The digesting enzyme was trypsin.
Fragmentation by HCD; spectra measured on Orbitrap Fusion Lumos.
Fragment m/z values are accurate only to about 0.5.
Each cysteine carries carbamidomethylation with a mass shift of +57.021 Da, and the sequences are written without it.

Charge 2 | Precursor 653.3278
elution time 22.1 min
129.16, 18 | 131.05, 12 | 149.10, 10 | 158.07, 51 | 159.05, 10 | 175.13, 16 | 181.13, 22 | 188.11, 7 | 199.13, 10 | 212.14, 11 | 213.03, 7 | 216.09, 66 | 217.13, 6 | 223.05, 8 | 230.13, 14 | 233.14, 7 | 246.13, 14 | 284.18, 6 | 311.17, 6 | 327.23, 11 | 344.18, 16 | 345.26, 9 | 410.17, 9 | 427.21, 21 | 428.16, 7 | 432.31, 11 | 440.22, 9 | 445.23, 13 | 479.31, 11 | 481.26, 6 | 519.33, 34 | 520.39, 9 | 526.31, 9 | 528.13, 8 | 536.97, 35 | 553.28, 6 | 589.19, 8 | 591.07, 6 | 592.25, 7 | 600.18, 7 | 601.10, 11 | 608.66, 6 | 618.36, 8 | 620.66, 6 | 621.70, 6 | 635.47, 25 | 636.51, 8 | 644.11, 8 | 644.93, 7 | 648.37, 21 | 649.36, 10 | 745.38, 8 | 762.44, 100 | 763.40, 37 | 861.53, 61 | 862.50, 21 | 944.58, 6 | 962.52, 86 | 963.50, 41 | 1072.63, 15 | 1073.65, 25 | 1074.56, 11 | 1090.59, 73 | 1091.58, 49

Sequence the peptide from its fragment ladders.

Precursor record: m/z 653.3278 | charge 2+ | neutral mass 1304.641 Da.

The y series goes from the C-terminus, and its starting value is water plus a proton (19.018):
y1 175.13: +156.11 = R
y2 246.13: +71.00 = A
y3 345.26: +99.13 = V
y4 432.31: +87.05 = S
y5 519.33: +87.02 = S
y6 648.37: +129.04 = E
y7 762.44: +114.07 = N
y8 861.53: +99.09 = V
y9 962.52: +100.99 = T
y10 1090.59: +128.07 = K/Q
Taking the last y ion from MH+ leaves 215.06 = maybe K/Q + S, or N + T; order not shown

b series, reading in from the N-terminus, initial value a proton (1.007):
b2 216.09: +215.08 = maybe K/Q + S, or N + T; order not shown
b3 344.18: +128.09 = K/Q
b4 445.23: +101.05 = T

Together the steps give (215.08 Da)(K/Q)TVNESSVAR, with each open stretch written as its mass.

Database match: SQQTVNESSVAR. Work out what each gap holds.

215.08 = SQ (calculated 215.091)
Peptide mass: 1304.632 Da (calculated).

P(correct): 0.99
Peak assignments: y1 +R at 175.13, y2 +A at 246.13, y3 +V at 345.26, y4 +S at 432.31, y5 +S at 519.33, y6 +E at 648.37, y7 +N at 762.44, y8 +V at 861.53, y9 +T at 962.52, y10 +Q at 1090.59, b2 +SQ at 216.09, b3 +Q at 344.18, b4 +T at 445.23, y7-NH3 at 745.38, y9-H2O at 944.58, y10-H2O at 1072.63, y10-NH3 at 1073.65, y10-H2O^2 at 536.97, b2-NH3 at 199.13, b4-H2O at 427.21, b5-H2O at 526.31, a2 at 188.11, y3-H2O or b3-NH3 at 327.23, y5 13C at 520.39, y6 13C at 649.36, y7 13C at 763.40, y8 13C at 862.50, y9 13C at 963.50, y10-NH3 13C at 1074.56, y10 13C at 1091.58